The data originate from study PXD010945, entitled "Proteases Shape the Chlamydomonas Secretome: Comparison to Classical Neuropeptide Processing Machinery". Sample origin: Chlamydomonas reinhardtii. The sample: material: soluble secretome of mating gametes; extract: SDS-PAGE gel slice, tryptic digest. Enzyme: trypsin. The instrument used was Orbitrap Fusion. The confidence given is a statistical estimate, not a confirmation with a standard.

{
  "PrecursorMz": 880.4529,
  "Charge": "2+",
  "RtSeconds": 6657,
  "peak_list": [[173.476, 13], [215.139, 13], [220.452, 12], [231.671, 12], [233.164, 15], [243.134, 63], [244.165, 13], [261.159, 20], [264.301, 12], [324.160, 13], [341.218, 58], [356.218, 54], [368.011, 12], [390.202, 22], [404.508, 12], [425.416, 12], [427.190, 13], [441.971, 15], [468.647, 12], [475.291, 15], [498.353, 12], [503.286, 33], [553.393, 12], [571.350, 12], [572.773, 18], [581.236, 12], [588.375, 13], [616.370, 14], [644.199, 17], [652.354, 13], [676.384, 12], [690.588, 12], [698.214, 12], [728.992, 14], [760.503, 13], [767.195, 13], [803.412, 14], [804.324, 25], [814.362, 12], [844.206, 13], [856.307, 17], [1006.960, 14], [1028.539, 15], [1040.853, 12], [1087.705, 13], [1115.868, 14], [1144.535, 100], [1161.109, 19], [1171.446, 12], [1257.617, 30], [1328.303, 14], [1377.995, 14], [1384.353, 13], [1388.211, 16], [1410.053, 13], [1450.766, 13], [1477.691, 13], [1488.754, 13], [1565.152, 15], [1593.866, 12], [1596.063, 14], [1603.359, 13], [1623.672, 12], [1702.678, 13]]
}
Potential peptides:
1) LELFLPEDYPMAPPK | firm, 99%
Modifications: none | Monoisotopic mass: 1758.8902 Da | Precursor error: +0.6 ppm | Share of listed intensity explained: 40% | Residues whose order the peaks leave open: L1-E2, P6-D8, Y9-A12, P14-K15
Fragment matches:
| m/z | ion |
|---|---|
| 215.139 | a2 |
| 243.134 | b2 |
| 244.165 | y2 |
| 341.218 | y3 |
| 356.218 | b3 |
| 390.202 | internal ELF |
| 475.291 | a4 |
| 503.286 | b4 |
| 572.773 | y10^2+ |
| 588.375 | a5 |
| 616.370 | b5 |
| 803.412 | y7 |
| 1144.535 | y10 |
| 1257.617 | y11 |